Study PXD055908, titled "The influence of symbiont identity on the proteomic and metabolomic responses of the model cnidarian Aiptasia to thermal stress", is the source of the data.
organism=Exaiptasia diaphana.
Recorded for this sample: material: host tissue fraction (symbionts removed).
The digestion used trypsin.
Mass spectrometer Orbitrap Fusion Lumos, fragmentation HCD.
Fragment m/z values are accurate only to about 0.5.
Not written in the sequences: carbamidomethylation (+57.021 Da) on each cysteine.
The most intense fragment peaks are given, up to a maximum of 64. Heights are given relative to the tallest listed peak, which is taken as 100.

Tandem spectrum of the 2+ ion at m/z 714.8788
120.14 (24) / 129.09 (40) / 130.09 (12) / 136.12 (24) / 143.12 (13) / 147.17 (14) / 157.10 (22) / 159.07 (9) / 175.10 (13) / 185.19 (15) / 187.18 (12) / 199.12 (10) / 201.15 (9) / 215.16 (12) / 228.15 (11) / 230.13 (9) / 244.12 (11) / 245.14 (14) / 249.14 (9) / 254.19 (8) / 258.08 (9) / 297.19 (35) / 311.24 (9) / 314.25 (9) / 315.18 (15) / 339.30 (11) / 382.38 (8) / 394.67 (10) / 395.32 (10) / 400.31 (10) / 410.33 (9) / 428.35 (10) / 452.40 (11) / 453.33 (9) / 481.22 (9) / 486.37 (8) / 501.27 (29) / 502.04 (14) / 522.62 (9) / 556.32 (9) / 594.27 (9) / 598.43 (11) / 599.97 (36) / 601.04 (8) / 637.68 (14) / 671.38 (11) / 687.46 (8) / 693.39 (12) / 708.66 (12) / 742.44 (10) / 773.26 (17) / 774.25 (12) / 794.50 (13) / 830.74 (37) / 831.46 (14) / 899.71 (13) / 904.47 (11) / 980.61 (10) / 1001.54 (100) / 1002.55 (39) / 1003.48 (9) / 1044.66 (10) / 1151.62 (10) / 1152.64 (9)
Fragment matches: 129.09: a(2); 147.17: y(1); 157.10: b(2); 228.15: b(3); 297.19: b(4)-H2O; 314.25: y(3)-NH3; 315.18: b(4); 400.31: a(5); 410.33: b(5)-H2O; 428.35: b(5); 501.27: y(9)++; 556.32: y(5)-H2O; 687.46: y(6); 742.44: b(8); 904.47: y(8); 1001.54: y(9); 1002.55: y(9) 13C; 1151.62: b(12)-H2O; 1152.64: b(12)-H2O 13C
Assignment: GVASIPCGLQDAIK [0.99]
Modifications: only the fixed ones; Protein: Glycerate kinase (A0A913WY31); Position in protein: 92-105; Species: Exaiptasia diaphana; Residues the ladder does not order: G1-V2, C7-G8, L9-I13